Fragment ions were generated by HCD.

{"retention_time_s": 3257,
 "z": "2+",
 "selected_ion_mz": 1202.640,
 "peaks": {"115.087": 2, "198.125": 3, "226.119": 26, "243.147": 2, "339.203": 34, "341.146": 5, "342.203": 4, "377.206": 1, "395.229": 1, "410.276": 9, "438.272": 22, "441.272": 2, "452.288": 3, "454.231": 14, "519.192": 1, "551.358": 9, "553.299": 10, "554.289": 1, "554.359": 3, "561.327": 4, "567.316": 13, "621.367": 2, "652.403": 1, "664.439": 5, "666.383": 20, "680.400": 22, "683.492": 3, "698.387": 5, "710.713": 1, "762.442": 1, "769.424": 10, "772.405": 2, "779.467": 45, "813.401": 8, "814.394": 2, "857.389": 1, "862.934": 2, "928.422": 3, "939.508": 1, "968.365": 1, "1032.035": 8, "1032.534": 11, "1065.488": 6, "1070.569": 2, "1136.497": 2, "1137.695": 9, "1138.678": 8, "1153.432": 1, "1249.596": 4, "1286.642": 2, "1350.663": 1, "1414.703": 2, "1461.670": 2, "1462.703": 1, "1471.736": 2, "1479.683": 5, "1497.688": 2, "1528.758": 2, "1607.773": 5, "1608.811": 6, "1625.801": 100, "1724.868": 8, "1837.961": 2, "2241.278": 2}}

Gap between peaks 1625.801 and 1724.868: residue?
For a gap of 99.067, the match is valine (V), with residue mass 99.068.

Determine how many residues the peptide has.
Its length is 24 residues.

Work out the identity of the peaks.
377.206 y3; 561.327 y5; 698.387 y6; 769.424 y7; 1070.569 y10; 1286.642 y12; 1414.703 y14; 1471.736 y15; 1528.758 y16; 1625.801 y17; 813.401 y17++; 1724.868 y18; 862.934 y18++; 1837.961 y19; 1032.035 y21++; 342.203 b3; 567.316 b5; 680.400 b6; 779.467 b7; 1607.773 y17-H2O; 762.442 b7-NH3; 652.403 a6; 198.125 int. PQ-CO; 226.119 int. PQ; 339.203 int. PQL; 341.146 int. DPQ; 438.272 int. PQLV; 454.231 int. LDPQ; 1032.534 y21++ iso1

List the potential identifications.
- LLDPQLVPGGGASEMAVAHALTEK | 99%

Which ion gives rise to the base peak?
It is y17 at m/z 1625.801: the last 17 residues (PGGGASEMAVAHALTEK), charge 1+.

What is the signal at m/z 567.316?
Identity of m/z 567.316: b5 - the first 5 residues (LLDPQ), charge 1+.